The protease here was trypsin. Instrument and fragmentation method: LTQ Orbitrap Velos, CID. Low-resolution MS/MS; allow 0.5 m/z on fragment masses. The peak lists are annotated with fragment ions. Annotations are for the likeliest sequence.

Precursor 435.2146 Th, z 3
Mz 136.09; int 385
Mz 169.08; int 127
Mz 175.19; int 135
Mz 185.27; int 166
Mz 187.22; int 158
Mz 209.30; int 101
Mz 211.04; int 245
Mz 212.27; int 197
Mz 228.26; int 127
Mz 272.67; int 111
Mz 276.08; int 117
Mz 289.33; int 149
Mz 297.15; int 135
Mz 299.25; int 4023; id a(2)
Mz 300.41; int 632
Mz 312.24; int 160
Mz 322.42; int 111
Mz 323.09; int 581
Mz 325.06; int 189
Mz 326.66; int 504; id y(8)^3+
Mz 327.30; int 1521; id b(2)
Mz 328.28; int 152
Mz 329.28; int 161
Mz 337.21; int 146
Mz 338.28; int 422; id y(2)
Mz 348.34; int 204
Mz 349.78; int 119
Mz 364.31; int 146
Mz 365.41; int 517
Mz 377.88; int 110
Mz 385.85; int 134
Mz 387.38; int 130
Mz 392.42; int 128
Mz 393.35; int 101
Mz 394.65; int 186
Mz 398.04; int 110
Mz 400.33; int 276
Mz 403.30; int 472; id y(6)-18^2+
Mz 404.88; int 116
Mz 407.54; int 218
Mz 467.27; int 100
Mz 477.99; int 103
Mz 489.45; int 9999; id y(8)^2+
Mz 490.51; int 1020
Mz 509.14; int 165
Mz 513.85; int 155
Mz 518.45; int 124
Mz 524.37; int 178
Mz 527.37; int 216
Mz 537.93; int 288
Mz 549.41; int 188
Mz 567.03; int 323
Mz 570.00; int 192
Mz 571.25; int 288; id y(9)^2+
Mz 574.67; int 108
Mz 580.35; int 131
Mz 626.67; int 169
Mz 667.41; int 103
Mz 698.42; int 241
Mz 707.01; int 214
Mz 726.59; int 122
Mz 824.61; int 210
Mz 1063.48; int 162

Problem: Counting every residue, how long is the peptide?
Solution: It contains 10 residues.

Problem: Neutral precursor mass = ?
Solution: (m/z − 1.00728) × 3 = 1302.622 Da.

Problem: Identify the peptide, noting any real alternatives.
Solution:
1. YYPGDKIEYR	0.95

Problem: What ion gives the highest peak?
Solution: What appears at m/z 489.45 is y(8)^2+, namely the last 8 residues (PGDKIEYR), charge 2+.

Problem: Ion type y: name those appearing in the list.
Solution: y2, y8 and y9.

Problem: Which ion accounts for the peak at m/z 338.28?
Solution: m/z 338.28 corresponds to y(2), i.e. the last 2 residues (YR), charge 1+.

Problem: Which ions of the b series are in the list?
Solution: b2.